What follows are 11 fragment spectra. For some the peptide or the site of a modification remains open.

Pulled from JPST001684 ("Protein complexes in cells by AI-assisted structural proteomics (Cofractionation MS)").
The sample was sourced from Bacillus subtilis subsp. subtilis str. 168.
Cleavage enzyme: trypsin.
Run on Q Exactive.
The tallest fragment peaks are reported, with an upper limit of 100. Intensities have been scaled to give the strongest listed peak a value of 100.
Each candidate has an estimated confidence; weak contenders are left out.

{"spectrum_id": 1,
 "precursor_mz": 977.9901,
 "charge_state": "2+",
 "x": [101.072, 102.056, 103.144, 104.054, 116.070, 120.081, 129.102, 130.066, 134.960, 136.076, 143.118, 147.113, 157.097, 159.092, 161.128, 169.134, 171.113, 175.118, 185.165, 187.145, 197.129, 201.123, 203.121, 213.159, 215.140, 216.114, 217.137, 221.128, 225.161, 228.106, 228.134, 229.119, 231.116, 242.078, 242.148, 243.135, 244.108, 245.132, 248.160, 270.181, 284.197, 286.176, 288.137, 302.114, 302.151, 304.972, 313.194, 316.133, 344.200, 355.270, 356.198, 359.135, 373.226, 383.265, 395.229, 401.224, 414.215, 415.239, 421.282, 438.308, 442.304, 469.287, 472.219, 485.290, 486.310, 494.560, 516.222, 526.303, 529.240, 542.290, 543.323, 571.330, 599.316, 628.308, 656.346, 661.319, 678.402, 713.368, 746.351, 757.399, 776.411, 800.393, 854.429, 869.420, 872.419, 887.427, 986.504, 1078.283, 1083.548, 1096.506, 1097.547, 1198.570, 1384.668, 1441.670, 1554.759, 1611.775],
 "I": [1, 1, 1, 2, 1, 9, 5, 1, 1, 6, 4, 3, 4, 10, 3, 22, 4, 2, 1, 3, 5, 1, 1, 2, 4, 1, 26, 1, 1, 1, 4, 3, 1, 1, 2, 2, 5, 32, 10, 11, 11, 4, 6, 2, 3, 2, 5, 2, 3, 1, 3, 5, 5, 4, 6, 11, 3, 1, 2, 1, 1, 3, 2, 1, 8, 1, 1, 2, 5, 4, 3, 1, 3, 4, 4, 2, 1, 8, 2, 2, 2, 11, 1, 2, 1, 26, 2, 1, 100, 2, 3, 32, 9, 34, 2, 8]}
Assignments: none
Potential peptides: unknown
Precursor neutral mass: 1953.966 Da

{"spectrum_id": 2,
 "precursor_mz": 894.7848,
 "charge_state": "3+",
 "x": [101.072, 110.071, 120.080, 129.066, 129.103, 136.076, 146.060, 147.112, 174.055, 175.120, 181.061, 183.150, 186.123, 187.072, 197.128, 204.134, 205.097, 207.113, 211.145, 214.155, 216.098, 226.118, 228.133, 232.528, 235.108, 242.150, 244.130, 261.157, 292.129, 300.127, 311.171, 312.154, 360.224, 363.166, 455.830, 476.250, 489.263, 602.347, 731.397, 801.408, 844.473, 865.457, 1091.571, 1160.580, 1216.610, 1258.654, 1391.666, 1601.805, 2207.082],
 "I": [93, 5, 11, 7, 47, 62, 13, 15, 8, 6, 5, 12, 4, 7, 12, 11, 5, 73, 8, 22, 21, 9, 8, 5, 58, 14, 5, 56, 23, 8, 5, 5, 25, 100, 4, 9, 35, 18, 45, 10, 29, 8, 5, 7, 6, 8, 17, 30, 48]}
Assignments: y_1 (147.112) | y_2 (204.134) | y_3 (261.157) | y_4 (360.224) | y_5 (489.263) | y_6 (602.347) | y_7 (731.397) | y_8 (844.473) | y_10 (1091.571) | y_13 (1391.666) | y_15 (1601.805) | y_15++ (801.408) | y_16++ (865.457) | y_20 (2207.082) | y_21++ (1160.580) | b_2 (235.108) | b_3 (363.166) | b_4 (476.250) | y_1-H2O (129.103) | y_2-H2O (186.123) | y_3-NH3 (244.130) | a_2 (207.113) | internal PI-CO (183.150) | internal GE (187.072) | internal PI (211.145) | internal QI-CO (214.155) | internal SQ (216.098) | internal QI (242.150) | internal YQ (292.129) | imm Q (101.072) | imm F (120.080) | imm Y (136.076)
Potential peptides:
  AYQISQFDKPIGENGW(kyn)IEIEVGGK 0.85
Modified residues: oxidation to kynurenine on W16
Calculated mass: 2681.3337 Da
Matched intensity: 89%
Protein's organism: Bacillus subtilis
Precursor neutral mass: 2681.333 Da

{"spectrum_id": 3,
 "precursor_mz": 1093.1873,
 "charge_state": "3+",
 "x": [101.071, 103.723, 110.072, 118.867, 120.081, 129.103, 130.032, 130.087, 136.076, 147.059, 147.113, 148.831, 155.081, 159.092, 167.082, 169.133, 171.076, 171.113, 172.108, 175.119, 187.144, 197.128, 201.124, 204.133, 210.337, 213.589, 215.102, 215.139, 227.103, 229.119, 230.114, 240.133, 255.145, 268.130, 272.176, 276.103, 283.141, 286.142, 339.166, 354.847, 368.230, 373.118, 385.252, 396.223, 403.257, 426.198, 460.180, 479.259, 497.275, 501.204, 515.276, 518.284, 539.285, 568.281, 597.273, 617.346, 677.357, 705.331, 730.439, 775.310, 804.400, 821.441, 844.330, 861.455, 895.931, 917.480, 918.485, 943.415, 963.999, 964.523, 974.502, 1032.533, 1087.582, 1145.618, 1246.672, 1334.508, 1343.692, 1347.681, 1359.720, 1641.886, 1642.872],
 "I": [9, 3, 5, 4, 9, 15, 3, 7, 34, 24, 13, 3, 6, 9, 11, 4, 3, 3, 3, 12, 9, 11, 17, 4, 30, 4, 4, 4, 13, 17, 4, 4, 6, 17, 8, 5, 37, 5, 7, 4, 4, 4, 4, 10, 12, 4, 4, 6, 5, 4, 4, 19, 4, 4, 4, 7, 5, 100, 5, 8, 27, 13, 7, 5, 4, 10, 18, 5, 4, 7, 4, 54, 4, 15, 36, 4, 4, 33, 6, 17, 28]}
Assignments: y_1 (147.113) | y_3 (403.257) | y_4 (518.284) | y_5 (617.346) | y_6 (730.439) | y_9 (1032.533) | y_10 (1145.618) | y_11 (1246.672) | y_15 (1641.886) | y_15++ (821.441) | y_18++ (963.999) | b_2 (215.102) | b_7 (775.310) | y_1-H2O (129.103) | y_1-NH3 (130.087) | y_3-H2O (385.252) | y_8-H2O++ (479.259) | b_4-H2O (426.198) | b_8-H2O (844.330) | b_9-H2O (943.415) | b_12-NH3 (1334.508) | internal PST-H2O (268.130) | internal PGQ (283.141) | internal PST (286.142) | internal PGQL (396.223) | internal PGQLT (497.275) | imm Q (101.071)
Potential peptides:
  VDTQSDESVDTC[+71.0371]PSTPGQLTLGNMLVDE[+14.0157]LK 0.40
Precursor neutral mass: 3276.540 Da

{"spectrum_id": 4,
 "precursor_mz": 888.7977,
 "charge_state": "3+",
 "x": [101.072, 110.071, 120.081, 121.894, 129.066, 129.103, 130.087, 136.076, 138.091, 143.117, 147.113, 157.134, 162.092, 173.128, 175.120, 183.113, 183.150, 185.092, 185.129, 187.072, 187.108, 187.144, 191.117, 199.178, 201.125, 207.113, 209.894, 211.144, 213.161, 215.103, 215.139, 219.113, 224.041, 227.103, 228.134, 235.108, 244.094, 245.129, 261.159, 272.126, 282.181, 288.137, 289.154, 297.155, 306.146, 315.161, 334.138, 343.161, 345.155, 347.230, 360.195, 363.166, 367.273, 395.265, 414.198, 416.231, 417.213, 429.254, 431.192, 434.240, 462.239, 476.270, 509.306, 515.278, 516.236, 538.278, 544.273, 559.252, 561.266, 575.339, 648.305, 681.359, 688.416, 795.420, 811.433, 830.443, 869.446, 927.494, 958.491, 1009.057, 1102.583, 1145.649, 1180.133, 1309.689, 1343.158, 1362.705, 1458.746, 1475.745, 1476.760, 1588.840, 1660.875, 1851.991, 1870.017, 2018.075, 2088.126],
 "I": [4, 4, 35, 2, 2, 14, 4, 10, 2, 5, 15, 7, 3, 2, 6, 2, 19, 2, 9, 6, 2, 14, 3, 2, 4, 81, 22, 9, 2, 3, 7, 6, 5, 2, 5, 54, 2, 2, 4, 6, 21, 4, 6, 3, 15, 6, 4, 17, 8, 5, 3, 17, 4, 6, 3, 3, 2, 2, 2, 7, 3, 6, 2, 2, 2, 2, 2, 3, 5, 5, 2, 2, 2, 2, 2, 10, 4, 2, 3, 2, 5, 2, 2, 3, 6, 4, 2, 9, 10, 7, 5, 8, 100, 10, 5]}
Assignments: y_1 (147.113) | y_3 (347.230) | y_4 (476.270) | y_5 (575.339) | y_6 (688.416) | y_10 (1145.649) | y_12++ (681.359) | y_13 (1475.745) | y_14 (1588.840) | y_15++ (830.443) | y_17 (1870.017) | y_18++ (1009.057) | y_19 (2088.126) | y_22++ (1180.133) | b_2 (235.108) | b_3 (306.146) | b_4 (363.166) | b_5 (462.239) | b_7 (648.305) | y_1-H2O (129.103) | y_1-NH3 (130.087) | y_13-NH3 (1458.746) | y_17-H2O (1851.991) | b_3-H2O (288.137) | b_4-H2O (345.155) | b_6-H2O (559.252) | a_2 (207.113) | a_5 (434.240) | internal AG-CO (101.072) | internal AG (129.066) | internal IA-CO (157.134) | internal TV-CO (173.128) | internal TV-H2O (183.113) | internal PI-CO (183.150) | internal IA (185.129) | internal DA (187.072) | internal VD-CO (187.108) | internal FA-CO (191.117) | internal TV (201.125) | internal PI (211.144) | internal IV (213.161) | internal VD (215.103) | internal FA (219.113) | internal LN (228.134) | internal FP (245.129) | internal GVD (272.126) | internal PIA (282.181) | internal DAF (334.138) | internal AGVD (343.161) | internal PIAL (395.265) | internal DAFP (431.192) | internal PIALN (509.306) | imm F (120.081) | y_13 isotope (1476.760)
Potential peptides:
  SFAGVDAFPIALNTN(deam)DVDKIVETVK 0.85
  SFAGVDAFPIALN(deam)TNDVDKIVETVK 0.10
Modified residues: deamidation on N15
Calculated mass: 2663.3694 Da
Matched intensity: 76%
Protein's organism: Bacillus subtilis
Precursor neutral mass: 2663.371 Da

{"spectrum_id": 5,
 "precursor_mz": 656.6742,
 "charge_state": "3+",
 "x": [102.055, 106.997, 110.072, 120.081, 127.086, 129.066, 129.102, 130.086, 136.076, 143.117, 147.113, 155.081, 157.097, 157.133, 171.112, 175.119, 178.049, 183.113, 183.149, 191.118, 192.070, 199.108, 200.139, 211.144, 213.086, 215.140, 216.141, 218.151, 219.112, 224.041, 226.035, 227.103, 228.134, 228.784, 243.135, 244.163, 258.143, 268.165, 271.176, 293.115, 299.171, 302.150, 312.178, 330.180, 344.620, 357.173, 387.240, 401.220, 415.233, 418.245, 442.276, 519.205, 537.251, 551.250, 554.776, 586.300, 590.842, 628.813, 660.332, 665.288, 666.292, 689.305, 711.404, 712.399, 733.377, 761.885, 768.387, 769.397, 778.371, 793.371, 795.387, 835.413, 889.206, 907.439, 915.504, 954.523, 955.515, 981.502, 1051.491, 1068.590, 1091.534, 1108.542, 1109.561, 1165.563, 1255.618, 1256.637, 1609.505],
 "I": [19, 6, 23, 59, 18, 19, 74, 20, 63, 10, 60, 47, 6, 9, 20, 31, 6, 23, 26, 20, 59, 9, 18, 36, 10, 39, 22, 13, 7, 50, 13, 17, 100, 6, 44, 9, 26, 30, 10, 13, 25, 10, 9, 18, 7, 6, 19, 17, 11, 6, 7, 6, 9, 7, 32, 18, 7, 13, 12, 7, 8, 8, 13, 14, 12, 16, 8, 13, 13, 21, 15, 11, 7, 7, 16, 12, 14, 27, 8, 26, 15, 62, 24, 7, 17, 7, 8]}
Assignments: y_1 (147.113) | y_5 (586.300) | y_10 (1108.542) | y_10++ (554.776) | y_11 (1255.618) | y_13++ (733.377) | y_14++ (761.885) | y_15++ (835.413) | b_2 (129.066) | b_3 (228.134) | b_4 (299.171) | y_1-H2O (129.102) | y_1-NH3 (130.086) | y_2-NH3 (258.143) | y_10-NH3 (1091.534) | a_3 (200.139) | a_4 (271.176) | internal GPL (268.165) | internal FGP (302.150) | internal FGPL (415.233) | imm H (110.072) | imm F (120.081)
Potential peptides:
  AGVAFGPLFPGRPDSAH(ox)QK 0.60
  AGVAFGPLFP(ox)GRPDSAHQK 0.10
Precursor neutral mass: 1967.001 Da

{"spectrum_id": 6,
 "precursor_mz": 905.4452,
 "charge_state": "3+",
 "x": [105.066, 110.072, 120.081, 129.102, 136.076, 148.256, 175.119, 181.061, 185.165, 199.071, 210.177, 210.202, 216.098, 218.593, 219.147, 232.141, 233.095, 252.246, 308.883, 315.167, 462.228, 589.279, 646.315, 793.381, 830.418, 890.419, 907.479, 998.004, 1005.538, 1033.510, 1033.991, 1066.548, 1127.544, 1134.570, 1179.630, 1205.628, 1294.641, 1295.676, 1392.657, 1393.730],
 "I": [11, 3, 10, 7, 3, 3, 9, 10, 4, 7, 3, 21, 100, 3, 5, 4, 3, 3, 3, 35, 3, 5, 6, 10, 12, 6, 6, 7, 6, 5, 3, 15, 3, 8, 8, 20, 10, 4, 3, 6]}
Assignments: y_5 (589.279) | y_7 (830.418) | y_9 (1066.548) | y_10 (1179.630) | y_12 (1393.730) | b_2 (216.098) | b_3 (315.167) | b_2-NH3 (199.071) | imm H (110.072) | imm F (120.081)
Potential peptides:
  SQVFSTAADNQTAVDIHVLQGERPM 0.90
Modified residues: none
Calculated mass: 2713.3130 Da
Matched intensity: 51%
Protein's organism: Bacillus subtilis
Precursor neutral mass: 2713.314 Da

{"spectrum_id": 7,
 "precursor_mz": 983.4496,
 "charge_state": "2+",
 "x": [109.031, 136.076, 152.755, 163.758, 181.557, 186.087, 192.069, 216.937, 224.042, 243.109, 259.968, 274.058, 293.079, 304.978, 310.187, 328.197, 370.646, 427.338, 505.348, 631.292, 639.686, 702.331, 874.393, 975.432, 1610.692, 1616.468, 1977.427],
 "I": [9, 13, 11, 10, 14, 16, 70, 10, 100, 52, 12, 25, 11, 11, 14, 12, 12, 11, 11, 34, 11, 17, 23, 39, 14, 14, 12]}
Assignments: none
Potential peptides: no confident match
Precursor neutral mass: 1964.885 Da

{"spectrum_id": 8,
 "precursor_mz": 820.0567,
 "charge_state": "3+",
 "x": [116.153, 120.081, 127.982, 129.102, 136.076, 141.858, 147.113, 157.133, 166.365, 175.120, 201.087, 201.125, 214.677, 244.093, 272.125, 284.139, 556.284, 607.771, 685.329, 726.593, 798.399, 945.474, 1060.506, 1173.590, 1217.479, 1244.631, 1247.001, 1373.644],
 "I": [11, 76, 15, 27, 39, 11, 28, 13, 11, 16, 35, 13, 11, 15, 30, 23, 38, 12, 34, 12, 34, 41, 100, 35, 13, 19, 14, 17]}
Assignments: y_1 (175.120) | y_4 (556.284) | y_5 (685.329) | y_6 (798.399) | y_7 (945.474) | y_8 (1060.506) | y_9 (1173.590) | y_10 (1244.631) | b_2 (284.139) | b_11++ (607.771) | internal EA (201.087) | internal AEA (272.125) | imm F (120.081) | imm Y (136.076)
Potential peptides:
  PWKEADADTAEAIDFLEFYAR 0.90
Modified residues: none
Calculated mass: 2457.1489 Da
Matched intensity: 72%
Protein's organism: Bacillus subtilis
Precursor neutral mass: 2457.148 Da

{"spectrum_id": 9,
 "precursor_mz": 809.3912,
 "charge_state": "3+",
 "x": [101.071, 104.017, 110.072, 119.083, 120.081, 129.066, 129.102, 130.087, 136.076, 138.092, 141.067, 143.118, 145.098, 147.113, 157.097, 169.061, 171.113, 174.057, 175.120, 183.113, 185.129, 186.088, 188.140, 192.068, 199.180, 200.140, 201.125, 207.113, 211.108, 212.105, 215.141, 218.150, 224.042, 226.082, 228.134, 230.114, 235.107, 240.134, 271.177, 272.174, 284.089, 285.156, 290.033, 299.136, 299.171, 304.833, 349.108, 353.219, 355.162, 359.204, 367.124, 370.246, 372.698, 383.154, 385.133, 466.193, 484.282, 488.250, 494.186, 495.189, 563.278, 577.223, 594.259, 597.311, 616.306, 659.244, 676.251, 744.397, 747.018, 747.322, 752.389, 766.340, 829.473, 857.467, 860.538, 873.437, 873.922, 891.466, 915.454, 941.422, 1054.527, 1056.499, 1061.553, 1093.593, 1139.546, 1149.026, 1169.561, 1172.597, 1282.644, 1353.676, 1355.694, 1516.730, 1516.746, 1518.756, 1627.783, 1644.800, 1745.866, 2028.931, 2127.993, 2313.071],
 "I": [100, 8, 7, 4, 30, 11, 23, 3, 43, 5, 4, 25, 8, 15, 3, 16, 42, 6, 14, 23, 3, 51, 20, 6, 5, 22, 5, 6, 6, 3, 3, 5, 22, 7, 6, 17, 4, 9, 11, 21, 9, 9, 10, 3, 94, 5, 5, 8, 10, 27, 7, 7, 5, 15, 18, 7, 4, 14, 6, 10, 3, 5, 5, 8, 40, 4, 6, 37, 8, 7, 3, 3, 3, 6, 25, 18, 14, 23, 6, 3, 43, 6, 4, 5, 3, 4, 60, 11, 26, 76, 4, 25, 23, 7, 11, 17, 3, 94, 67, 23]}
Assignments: y_1 (175.120) | y_2 (272.174) | y_3 (359.204) | y_4 (488.250) | y_5 (616.306) | y_6 (744.397) | y_6++ (372.698) | y_7 (891.466) | y_8 (1054.527) | y_9 (1169.561) | y_10 (1282.644) | y_11 (1353.676) | y_12 (1516.746) | y_13 (1644.800) | y_14 (1745.866) | y_14++ (873.437) | y_17 (2028.931) | y_18 (2127.993) | y_20 (2313.071) | b_2 (171.113) | b_3 (299.171) | y_13-NH3 (1627.783) | a_2 (143.118) | a_3 (271.177) | internal AL (185.129) | internal GQ (186.088) | internal QV-CO (200.140) | internal YA-CO (207.113) | internal TQ-H2O (212.105) | internal QV (228.134) | internal TQ (230.114) | internal YA (235.107) | internal N(-nh3)GE (284.089) | internal GQV (285.156) | internal VN(-nh3)GE (383.154) | internal N(-nh3)GET (385.133) | imm Q (101.071) | imm F (120.081) | imm Y (136.076)
Potential peptides:
  LGQVN(-nh3)GETQYALDYFKQESPR 0.70
Precursor neutral mass: 2425.152 Da

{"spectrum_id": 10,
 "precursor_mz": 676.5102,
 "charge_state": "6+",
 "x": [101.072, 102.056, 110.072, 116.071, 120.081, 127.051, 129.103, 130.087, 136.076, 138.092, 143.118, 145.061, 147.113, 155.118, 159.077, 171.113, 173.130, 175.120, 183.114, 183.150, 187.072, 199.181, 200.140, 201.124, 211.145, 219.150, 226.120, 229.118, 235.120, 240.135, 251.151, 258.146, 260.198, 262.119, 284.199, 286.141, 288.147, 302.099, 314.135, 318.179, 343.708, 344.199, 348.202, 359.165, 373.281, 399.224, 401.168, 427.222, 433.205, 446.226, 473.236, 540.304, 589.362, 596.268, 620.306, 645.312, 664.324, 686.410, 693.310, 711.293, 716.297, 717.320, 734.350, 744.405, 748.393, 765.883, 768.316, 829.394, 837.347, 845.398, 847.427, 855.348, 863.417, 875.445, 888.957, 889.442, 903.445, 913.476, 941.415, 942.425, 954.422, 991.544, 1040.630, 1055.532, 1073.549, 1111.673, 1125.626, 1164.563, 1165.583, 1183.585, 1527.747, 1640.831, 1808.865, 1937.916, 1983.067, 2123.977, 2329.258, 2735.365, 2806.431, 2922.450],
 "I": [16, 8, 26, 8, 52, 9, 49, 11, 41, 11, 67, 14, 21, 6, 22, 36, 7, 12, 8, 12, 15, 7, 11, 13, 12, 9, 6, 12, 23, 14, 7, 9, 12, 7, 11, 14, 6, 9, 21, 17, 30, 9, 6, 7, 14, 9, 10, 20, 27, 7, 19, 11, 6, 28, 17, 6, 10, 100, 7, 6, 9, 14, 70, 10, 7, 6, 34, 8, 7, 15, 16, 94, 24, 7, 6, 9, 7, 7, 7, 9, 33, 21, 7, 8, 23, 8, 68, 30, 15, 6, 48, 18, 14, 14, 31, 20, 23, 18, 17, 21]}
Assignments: y_1 (147.113) | y_2 (260.198) | y_3 (373.281) | y_5 (589.362) | y_6 (686.410) | y_6++ (343.708) | y_9 (1040.630) | y_10 (1111.673) | y_17++ (991.544) | y_20 (2329.258) | y_25 (2922.450) | b_2 (145.061) | b_4 (344.199) | b_5 (473.236) | b_6 (620.306) | b_7 (734.350) | b_8 (847.427) | y_1-H2O (129.103) | y_1-NH3 (130.087) | b_2-H2O (127.051) | b_7-NH3 (717.320) | b_7-NH3++ (359.165) | internal GLD (286.141) | internal DAD (302.099) | internal PTD (314.135) | internal PHL (348.202) | internal IPTD (427.222) | internal PTDLL (540.304) | imm Q (101.072) | imm E (102.056) | imm H (110.072) | imm F (120.081) | imm Y (136.076)
Potential peptides:
  SGKAEFNLNGLDADEYPHLPQIEEHHAIQIPTDLLK picked at isotope +1 0.60
  SGKAEFNLN(deam)GLDADEYPHLPQIEEHHAIQIPTDLLK 0.25
Protein's organism: Bacillus subtilis
Precursor neutral mass: 4053.018 Da (M+1 peak)

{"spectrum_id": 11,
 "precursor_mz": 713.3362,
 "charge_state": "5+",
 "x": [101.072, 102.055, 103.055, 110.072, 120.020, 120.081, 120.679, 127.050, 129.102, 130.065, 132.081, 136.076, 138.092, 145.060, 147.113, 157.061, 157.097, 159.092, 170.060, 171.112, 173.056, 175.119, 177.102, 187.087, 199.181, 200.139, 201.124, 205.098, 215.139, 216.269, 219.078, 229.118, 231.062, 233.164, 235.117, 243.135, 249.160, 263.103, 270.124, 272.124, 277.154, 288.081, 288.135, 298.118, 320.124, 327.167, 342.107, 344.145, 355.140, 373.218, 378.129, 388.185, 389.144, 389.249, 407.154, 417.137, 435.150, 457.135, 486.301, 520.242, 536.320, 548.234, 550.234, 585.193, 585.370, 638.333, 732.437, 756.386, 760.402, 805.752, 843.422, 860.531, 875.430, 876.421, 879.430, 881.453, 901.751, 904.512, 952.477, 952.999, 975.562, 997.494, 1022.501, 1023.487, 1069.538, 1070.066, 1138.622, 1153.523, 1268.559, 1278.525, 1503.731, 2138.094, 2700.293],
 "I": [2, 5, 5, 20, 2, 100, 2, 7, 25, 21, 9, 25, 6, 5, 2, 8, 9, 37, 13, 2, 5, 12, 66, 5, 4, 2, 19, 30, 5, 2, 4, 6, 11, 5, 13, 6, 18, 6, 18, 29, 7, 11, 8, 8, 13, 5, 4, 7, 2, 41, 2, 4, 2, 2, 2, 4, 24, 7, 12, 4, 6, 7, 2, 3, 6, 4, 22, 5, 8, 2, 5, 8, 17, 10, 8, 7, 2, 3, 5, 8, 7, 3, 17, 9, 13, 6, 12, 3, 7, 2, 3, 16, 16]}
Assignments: y_1 (175.119) | y_3 (389.249) | y_4 (536.320) | y_6 (732.437) | y_7 (860.531) | y_8 (975.562) | y_9 (1138.622) | y_18 (2138.094) | y_22+++ (843.422) | y_24 (2700.293) | b_2 (205.098) | b_3 (320.124) | b_4 (435.150) | b_5 (548.234) | b_2-H2O (187.087) | b_4-H2O (417.137) | a_2 (177.102) | a_4 (407.154) | a_5 (520.242) | internal GD-CO (145.060) | internal GD (173.056) | internal DI-CO (201.124) | internal IT (215.139) | internal DI (229.118) | internal DD (231.062) | internal PH (235.117) | internal IE (243.135) | internal FD (263.103) | internal GDD (288.081) | internal DDI (344.145) | internal FDD (378.129) | imm E (102.055) | imm H (110.072) | imm F (120.081) | imm Y (136.076) | imm W (159.092)
Potential peptides:
  GFDDIEWGDDFGAPHETAIAE(me)HYDKPVFITR 0.40
  GFDDIEWGDDFGAPHE(me)TAIAEHYDKPVFITR 0.40
Precursor neutral mass: 3561.645 Da